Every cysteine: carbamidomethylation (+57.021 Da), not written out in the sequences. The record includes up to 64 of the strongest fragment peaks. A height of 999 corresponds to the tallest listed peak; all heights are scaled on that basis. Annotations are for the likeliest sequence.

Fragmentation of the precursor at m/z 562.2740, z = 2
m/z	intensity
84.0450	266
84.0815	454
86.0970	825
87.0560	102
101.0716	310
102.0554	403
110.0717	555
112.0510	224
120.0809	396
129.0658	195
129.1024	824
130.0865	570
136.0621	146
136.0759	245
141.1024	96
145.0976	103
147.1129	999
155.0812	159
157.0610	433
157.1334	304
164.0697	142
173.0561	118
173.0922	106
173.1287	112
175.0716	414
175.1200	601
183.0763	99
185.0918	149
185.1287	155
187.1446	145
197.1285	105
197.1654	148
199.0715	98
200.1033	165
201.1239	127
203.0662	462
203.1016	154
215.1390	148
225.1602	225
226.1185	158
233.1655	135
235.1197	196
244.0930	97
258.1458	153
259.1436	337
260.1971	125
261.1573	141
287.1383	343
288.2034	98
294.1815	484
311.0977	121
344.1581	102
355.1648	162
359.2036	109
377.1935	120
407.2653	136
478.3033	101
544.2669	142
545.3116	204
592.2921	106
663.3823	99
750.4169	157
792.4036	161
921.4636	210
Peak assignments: y_1 at 147.1129, immonium L/I at 86.0970, y_1-H2O at 129.1024, y_1-NH3 at 130.0865, y_2 at 294.1815, b_2 at 203.0662, immonium K-NH3 at 84.0815, a_2 at 175.0716, immonium F at 120.0809, y_7 at 750.4169, y_3 at 407.2653, int(SNAA) at 344.1581, immonium N at 87.0560, y_4 at 478.3033, y_6 at 663.3823
Peptide matches:
  SDGNSNAAIFK 99%
Theoretical neutral mass: 1122.5306 Da; Precursor mass error: +2.6 ppm; Bond coverage: 7 of 10; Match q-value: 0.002; Source protein: DOMON domain-containing protein (C13B4.1, A0A486WXC8); Residues: 704-714; Protein's organism: Caenorhabditis elegans

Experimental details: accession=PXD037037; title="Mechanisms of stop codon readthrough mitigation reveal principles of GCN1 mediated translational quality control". The study's record names Caenorhabditis elegans and Homo sapiens. Digestion enzyme: trypsin. The instrument in this experiment was Q Exactive HF; ions were fragmented by HCD.